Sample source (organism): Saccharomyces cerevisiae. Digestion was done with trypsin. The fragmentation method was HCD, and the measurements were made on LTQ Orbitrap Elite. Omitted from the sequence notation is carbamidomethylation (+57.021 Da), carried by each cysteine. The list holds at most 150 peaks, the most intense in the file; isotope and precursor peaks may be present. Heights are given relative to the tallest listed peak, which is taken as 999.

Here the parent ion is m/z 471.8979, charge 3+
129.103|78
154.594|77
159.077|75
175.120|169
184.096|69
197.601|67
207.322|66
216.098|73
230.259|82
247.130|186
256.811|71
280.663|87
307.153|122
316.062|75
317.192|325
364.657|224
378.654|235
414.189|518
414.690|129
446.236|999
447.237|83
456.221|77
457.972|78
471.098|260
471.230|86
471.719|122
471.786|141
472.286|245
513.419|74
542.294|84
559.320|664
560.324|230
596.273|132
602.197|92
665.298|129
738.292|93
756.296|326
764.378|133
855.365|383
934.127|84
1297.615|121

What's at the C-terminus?
Arginine [R].

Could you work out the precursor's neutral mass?
Multiplying (m/z − 1.00728) by 3 gives a neutral mass of 1412.672 Da.

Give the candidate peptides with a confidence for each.
* TEHK[Succinyl]CVLEAAR 99%

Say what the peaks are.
[(175.120, "y1"), (317.192, "y3"), (378.654, "b5^2+"), (446.236, "y4"), (447.237, "y4 M+1"), (542.294, "y5-NH3"), (559.320, "y5"), (560.324, "y5 M+1"), (596.273, "b4"), (738.292, "b5-H2O"), (756.296, "b5"), (855.365, "b6")]

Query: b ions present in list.
b4, b5 and b6.

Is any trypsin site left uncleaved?
No site was missed.

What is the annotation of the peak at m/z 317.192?
m/z 317.192 corresponds to y3, i.e. the last 3 residues (AAR), charge 1+.